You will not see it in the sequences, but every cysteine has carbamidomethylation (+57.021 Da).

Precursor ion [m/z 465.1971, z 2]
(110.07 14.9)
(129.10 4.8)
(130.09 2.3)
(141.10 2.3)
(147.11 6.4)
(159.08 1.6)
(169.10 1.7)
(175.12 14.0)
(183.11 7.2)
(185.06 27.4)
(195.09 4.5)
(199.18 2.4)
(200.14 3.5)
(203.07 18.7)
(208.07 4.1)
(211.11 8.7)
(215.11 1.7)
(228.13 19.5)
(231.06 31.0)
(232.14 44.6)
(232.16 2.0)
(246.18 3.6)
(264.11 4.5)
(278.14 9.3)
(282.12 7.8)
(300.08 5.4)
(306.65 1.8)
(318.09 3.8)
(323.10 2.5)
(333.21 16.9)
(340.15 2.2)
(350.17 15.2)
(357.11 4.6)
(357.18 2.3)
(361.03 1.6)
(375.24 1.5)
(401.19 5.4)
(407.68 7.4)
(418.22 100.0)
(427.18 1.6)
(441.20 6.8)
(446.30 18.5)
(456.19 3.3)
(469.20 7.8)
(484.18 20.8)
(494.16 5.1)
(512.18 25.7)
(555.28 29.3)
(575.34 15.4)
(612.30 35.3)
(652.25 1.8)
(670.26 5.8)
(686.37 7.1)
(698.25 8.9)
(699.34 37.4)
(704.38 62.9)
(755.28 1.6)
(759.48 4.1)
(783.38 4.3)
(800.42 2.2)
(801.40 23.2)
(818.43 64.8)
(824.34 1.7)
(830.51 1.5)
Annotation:
y(1) +R: 175.12
y(2) +G: 232.14
y(3) +W: 418.22
y(4) +H: 555.28
y(4)++: 278.14
y(5) +G: 612.30
y(5)++: 306.65
y(6) +S: 699.34
y(6)++: 350.17
y(7)++ +D: 407.68
b(2) +DD: 231.06
b(3) +S: 318.09
b(5) +GH: 512.18
b(6) +W: 698.25
b(7) +G: 755.28
y(2)-NH3: 215.11
y(3)-NH3: 401.19
b(3)-H2O: 300.08
b(4)-H2O: 357.11
b(5)-H2O: 494.16
a(2): 203.07
a(5): 484.18
a(6): 670.26
p-H2O++: 456.19
int. GH: 195.09
int. SGH-H2O: 264.11
int. SGH: 282.12
immonium H: 110.07
Candidates:
#1 DDSGHWGR 0.99
Formula: C38H52N14O14
Error: +1.0 ppm
Bond coverage: 7 of 7
Protein match: Chromodomain-helicase-DNA-binding protein 1-like (CHD1L, Q86WJ1)
Observed mass: 928.380 Da
Residues whose order the peaks leave open: none

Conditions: The sample is from Homo sapiens. Spectra were acquired by HCD fragmentation.